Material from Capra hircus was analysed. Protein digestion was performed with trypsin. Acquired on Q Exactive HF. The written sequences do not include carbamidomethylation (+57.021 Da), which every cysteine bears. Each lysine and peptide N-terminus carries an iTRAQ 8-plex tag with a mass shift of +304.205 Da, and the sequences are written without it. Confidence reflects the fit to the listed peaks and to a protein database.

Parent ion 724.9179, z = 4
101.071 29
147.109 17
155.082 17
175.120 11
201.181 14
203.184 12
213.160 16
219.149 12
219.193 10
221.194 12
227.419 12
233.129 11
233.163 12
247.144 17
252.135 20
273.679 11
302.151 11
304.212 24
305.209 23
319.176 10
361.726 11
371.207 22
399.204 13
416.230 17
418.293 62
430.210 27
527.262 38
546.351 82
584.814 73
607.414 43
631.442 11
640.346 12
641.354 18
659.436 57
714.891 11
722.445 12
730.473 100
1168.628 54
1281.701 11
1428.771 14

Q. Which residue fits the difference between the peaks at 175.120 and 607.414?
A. The distance between the peaks is 432.294, which fits the residue mass of lysine (K) with an iTRAQ 8-plex tag, 432.300.

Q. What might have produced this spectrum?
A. IQLAPPGFQLVFLPYADDKR
How sure: near certain, 99%

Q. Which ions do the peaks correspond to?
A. 101.071 (imm. Q), 155.082 (int. PG), 175.120 (y1), 213.160 (int. LV), 219.149 (int. VF-CO), 247.144 (int. VF), 252.135 (int. PPG), 302.151 (int. PGF), 304.212 (y2^2), 305.209 (intact tag), 361.726 (y3^2), 399.204 (int. PPGF), 418.293 (b1), 430.210 (int. PGFQ), 527.262 (int. PPGFQ), 546.351 (b2), 584.814 (y7^2), 607.414 (y2), 631.442 (a3), 640.346 (int. PPGFQL), 641.354 (y8^2), 659.436 (b3), 714.891 (y9^2), 722.445 (y3), 730.473 (b4), 1168.628 (y7), 1281.701 (y8), 1428.771 (y9)

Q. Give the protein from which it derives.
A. X-ray repair cross-complementing protein 6 (XRCC6, A0A8C2P7H1), residues 427 to 446.

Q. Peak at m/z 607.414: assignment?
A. m/z 607.414 is assigned as y2, that is, the last 2 residues (KR), charge 1+.